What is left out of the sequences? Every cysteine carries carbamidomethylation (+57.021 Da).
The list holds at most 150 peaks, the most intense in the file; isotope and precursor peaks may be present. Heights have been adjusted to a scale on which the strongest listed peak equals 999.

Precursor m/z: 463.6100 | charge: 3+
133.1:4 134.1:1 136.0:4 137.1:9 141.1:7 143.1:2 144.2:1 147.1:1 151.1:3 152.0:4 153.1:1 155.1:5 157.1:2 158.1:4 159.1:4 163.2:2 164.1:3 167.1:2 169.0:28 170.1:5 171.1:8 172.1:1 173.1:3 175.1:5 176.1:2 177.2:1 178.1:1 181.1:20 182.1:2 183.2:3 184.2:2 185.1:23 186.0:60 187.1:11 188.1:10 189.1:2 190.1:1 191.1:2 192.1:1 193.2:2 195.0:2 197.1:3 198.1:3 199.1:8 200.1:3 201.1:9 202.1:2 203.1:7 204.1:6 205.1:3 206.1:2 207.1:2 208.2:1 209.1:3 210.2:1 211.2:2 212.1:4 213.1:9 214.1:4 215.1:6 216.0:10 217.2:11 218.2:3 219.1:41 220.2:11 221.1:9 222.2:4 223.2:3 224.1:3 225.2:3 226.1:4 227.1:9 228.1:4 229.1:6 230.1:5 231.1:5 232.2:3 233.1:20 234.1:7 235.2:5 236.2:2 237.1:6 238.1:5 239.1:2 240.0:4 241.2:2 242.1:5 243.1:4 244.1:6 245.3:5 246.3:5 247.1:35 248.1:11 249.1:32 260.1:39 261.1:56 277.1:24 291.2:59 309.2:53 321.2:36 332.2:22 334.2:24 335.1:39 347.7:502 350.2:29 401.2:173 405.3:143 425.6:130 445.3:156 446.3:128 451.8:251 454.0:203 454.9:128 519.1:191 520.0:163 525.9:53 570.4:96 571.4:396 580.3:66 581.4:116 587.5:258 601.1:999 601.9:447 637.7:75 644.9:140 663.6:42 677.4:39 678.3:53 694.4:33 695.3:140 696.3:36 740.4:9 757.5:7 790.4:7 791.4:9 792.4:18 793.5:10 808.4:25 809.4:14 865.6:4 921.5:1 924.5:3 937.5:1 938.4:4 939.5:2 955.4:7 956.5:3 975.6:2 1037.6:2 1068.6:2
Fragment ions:
| m/z | ion |
|---|---|
| 185.1 | y1 |
| 233.1 | b4^2 |
| 321.2 | y2 |
| 334.2 | b3-18 |
| 335.1 | b3-17 |
| 347.7 | y5^2 |
| 425.6 | y10^3 |
| 454.0 | y7-18^2 |
| 519.1 | y8^2 |
| 525.9 | b9-18^2 |
| 580.3 | b5 |
| 581.4 | y4 |
| 587.5 | y9^2 |
| 678.3 | b6-17 |
| 694.4 | y5 |
| 695.3 | b6 |
| 696.3 | b6+i |
| 808.4 | b7 |
Suggested sequence: NTK(+8.01)LDDLFLK(+8.01)R(+10.01)
Probability correct: 99%
Alternatives: nothing close
Modified residues: a heavy SILAC label on K3, a heavy SILAC label on K10 and a heavy SILAC label on R11
Theoretical neutral mass: 1387.8034 Da
Matched intensity: 31%
Protein match: Leucine-rich PPR motif-containing protein, mitochondrial (LRPPRC, P42704)
Location: 1348-1358
Observed mass: 1387.808 Da
Order not fixed by the main ion series: F8-L9

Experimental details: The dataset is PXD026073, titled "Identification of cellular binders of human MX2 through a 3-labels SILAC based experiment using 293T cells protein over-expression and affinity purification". The biological material was derived from Homo sapiens. Recorded for this sample: strain: 293T; material: cell lysate; extract: streptavidin affinity purification. Digested with trypsin. What were the spectra measured on? LTQ Orbitrap Velos. Expect fragment mass errors of up to 0.5 m/z.